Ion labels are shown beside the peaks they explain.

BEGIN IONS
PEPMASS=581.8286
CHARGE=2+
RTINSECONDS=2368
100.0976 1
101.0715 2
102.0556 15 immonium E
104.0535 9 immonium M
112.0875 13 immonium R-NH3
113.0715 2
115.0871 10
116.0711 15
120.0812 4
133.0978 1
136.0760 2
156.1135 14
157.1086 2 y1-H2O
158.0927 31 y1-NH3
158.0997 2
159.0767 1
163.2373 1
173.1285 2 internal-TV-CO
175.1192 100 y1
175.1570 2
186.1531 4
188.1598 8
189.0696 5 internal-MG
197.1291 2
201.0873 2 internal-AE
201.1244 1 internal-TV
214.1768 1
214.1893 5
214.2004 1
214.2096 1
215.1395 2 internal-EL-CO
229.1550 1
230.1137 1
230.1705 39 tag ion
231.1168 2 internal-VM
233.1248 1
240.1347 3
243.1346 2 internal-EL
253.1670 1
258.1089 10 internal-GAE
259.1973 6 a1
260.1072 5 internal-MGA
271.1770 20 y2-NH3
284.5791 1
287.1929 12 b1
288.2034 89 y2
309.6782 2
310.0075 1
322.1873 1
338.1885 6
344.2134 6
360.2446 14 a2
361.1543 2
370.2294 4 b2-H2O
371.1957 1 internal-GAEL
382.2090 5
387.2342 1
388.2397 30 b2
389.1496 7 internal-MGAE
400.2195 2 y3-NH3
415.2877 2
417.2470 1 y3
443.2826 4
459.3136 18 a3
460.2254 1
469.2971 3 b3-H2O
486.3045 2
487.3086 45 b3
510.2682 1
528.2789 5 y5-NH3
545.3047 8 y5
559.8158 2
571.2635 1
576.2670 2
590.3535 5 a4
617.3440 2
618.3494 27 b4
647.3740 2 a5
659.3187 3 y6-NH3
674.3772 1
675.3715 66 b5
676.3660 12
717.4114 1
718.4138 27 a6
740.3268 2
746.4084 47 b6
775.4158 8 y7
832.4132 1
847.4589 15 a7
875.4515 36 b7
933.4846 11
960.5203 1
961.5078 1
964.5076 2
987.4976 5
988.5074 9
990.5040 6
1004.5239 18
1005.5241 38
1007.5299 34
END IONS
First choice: [+229.1629]-GTVMGAELR
P(correct): 80%
Also possible: [+229.1629]-GTVMGAEIR 20%
I/L variants: identical fragment masses.
Observed mass: 1161.643 Da

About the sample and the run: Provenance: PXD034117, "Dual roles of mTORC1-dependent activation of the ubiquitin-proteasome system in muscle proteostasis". Organism(s): Mus musculus. Experimental condition: material: skeletal muscle. The digesting enzyme was trypsin. Spectrometer: Q Exactive HF.